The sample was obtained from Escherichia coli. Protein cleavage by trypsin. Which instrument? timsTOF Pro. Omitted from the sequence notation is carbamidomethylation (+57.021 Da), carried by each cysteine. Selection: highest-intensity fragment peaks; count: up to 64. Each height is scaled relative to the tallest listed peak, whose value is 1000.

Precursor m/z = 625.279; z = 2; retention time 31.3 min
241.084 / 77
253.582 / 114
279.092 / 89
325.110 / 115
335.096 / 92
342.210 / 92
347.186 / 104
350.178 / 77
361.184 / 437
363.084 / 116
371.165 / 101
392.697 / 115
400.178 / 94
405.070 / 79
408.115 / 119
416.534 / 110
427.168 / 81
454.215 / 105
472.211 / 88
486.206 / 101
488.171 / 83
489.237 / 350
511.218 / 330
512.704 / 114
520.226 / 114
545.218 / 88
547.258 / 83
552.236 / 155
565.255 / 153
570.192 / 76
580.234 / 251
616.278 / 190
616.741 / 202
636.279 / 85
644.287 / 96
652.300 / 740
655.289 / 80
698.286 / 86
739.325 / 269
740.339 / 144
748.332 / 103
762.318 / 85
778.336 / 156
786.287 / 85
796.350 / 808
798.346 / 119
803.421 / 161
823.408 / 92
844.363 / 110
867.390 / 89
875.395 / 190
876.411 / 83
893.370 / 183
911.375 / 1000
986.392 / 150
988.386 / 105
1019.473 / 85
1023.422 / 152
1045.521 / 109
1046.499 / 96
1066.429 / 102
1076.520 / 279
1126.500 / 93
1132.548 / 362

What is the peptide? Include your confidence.
- (-17.03)-QVQDGSYQGER | almost certain

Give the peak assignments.
361.184 (y3), 400.178 (internal VQDG), 472.211 (y4-NH3), 489.237 (y4), 511.218 (b5), 520.226 (y9 2+), 580.234 (b6-H2O), 616.278 (p-H2O 2+), 652.300 (y5), 739.325 (y6), 778.336 (y7-H2O), 796.350 (y7), 893.370 (y8-H2O), 911.375 (y8)

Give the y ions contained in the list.
y3, y4, y5, y6, y7, y8 and y9.

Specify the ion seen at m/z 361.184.
The ion at m/z 361.184 is y3, corresponding to the last 3 residues (GER), charge 1+.

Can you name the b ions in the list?
b5.

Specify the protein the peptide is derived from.
dTDP-glucose 4,6-dehydratase 2 (rffG, P27830), residues 340 to 350.